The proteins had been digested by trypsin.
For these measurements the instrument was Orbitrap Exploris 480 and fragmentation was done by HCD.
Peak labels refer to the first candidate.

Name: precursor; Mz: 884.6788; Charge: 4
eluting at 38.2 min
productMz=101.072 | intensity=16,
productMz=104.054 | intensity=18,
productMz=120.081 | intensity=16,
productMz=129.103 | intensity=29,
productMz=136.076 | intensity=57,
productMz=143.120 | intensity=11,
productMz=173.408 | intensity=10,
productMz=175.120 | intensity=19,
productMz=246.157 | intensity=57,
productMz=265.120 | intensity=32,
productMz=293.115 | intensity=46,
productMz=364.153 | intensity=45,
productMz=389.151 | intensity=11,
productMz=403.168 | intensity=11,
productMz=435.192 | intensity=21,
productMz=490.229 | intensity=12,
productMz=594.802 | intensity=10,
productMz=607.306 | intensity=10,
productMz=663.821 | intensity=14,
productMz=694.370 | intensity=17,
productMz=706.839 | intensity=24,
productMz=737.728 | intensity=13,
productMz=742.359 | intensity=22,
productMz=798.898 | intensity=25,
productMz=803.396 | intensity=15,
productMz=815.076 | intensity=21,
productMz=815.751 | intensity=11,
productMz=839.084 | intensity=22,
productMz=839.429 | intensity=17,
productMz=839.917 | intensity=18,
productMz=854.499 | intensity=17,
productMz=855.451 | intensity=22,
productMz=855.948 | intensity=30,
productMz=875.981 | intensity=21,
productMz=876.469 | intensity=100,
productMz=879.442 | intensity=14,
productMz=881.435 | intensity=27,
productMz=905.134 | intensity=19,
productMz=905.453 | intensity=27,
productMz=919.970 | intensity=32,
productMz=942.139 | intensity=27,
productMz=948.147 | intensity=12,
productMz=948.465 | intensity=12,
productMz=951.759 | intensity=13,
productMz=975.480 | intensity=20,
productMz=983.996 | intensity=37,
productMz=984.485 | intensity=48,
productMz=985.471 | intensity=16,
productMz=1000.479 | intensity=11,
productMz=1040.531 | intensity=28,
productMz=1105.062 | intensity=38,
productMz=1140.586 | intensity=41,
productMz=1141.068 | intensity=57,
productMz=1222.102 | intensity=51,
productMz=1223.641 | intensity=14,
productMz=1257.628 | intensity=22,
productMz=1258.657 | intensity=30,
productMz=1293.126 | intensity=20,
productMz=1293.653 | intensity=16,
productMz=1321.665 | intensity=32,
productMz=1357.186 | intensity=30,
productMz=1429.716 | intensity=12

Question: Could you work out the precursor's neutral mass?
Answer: Neutral mass: 3534.686 Da; formula: (m/z − 1.00728) × 4.

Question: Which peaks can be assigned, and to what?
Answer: 101.072 [Imm-Q], 104.054 [Imm-M], 136.076 [Imm-Y], 175.120 [y1], 246.157 [y2], 265.120 [a2], 293.115 [b2], 364.153 [b3], 389.151 [internal-MEQ], 403.168 [internal-EAAM], 435.192 [b4], 490.229 [y4], 594.802 [y11 2+], 706.839 [y13 2+], 742.359 [y14 2+], 798.898 [y15 2+], 803.396 [y7], 815.076 [y22 3+], 855.451 [y16 2+], 855.948 [y16 2+ 13C], 881.435 [y25 3+], 905.134 [y26 3+], 919.970 [y17 2+], 975.480 [y18-NH3 2+], 983.996 [y18 2+], 1040.531 [y19 2+], 1105.062 [y20 2+], 1140.586 [y21 2+], 1222.102 [y22 2+], 1257.628 [y23 2+], 1293.126 [y24 2+], 1321.665 [y25 2+], 1357.186 [y26 2+]

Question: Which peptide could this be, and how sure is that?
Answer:
1. YEAAMEQAGAAYAELQEILASHGRGDKANEDAR 0.90

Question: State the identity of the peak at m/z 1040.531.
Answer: m/z 1040.531 represents y19 2+, namely the last 19 residues (LQEILASHGRGDKANEDAR), charge 2+.

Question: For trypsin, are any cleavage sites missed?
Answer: 2 found, after R24 and K27.